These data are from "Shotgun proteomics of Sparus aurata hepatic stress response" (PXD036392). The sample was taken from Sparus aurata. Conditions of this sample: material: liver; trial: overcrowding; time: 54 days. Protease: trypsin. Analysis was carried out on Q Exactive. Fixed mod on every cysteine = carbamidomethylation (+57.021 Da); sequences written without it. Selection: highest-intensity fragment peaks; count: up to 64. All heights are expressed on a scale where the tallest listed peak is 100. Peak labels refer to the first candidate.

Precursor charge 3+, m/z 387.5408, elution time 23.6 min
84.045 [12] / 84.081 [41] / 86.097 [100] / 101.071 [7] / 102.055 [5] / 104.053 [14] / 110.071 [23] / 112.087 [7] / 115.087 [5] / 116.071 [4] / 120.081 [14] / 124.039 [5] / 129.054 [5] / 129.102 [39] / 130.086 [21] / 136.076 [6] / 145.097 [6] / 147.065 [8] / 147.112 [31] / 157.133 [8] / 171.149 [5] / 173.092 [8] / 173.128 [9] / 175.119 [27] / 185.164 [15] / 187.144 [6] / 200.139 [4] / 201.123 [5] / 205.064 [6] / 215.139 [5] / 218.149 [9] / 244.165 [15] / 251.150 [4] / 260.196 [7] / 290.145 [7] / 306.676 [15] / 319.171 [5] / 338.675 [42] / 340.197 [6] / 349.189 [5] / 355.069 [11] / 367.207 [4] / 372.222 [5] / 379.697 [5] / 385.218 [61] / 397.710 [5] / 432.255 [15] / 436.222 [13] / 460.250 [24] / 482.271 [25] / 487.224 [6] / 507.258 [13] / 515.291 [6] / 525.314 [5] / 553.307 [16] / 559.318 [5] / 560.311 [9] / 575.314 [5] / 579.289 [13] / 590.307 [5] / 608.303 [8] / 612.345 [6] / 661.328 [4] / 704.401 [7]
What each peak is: 84.081 = immonium K-NH3 | 86.097 = immonium L/I | 104.053 = immonium M | 112.087 = immonium R-NH3 | 129.102 = y1-H2O | 130.086 = y1-NH3 | 145.097 = int AT-CO | 147.112 = y1 | 173.092 = int AT | 200.139 = y2-H2O | 201.123 = y2-NH3 | 218.149 = y2 | 319.171 = b6-NH3++ | 349.189 = y3 | 367.207 = b3-H2O | 379.697 = y8-H2O++ | 385.218 = b3 | 397.710 = b8-H2O++ | 436.222 = y4 | 482.271 = b4 | 507.258 = y5 | 525.314 = a5 | 553.307 = b5 | 608.303 = y6 | 661.328 = y7-H2O
Hits:
#1 RLDPATASMAK	very high
PTMs: none
Matched intensity: 54%
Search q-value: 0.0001
Stretches of unproven order: R1-D3